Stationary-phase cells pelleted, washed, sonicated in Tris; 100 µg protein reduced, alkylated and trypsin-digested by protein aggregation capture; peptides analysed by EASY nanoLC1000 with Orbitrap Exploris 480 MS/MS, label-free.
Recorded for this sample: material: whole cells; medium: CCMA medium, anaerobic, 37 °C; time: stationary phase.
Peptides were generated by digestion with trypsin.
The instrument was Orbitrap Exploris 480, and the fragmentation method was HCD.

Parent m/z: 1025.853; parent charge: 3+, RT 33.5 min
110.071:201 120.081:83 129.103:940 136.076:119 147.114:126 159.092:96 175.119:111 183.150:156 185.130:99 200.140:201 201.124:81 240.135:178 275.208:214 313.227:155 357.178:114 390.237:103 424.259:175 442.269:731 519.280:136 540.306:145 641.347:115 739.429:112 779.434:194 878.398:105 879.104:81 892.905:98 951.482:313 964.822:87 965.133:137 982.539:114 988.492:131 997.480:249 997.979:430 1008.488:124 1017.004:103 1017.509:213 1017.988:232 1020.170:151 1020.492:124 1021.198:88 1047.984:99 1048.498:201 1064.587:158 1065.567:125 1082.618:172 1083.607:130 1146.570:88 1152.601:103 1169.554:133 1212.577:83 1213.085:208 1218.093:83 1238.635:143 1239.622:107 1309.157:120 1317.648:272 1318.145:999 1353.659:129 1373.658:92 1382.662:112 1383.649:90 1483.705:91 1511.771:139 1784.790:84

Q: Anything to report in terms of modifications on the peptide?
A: No reportable modification.

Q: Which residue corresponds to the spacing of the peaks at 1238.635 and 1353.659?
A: Difference 115.024, in line with aspartate (D) (residue mass 115.027).

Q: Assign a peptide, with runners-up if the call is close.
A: {"IAKEPISLETPIGDEEDSSLGDFIEDKK": "99%"}

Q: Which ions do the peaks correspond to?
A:
imm F: 120.081
y1-H2O: 129.103
y1: 147.114
b2: 185.130
internal AK: 200.140
internal IS: 201.124
y2: 275.208
b3: 313.227
y3: 390.237
b4-H2O: 424.259
b4: 442.269
y4: 519.280
internal PISLE: 540.306
y6: 779.434
y8: 951.482
y18 2+: 997.480
b19-NH3 2+: 997.979
prec-NH3 3+: 1020.170
y19 2+: 1047.984
b10: 1082.618
y22 2+: 1212.577
y22 2+ iso1: 1213.085
y11: 1238.635
y24 2+: 1317.648
y12: 1353.659
y25-NH3 2+: 1373.658

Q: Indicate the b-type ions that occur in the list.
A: b2, b3, b4 and b10.

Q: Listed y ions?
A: y1, y2, y3, y4, y6, y8, y11, y12, y18, y19, y22 and y24.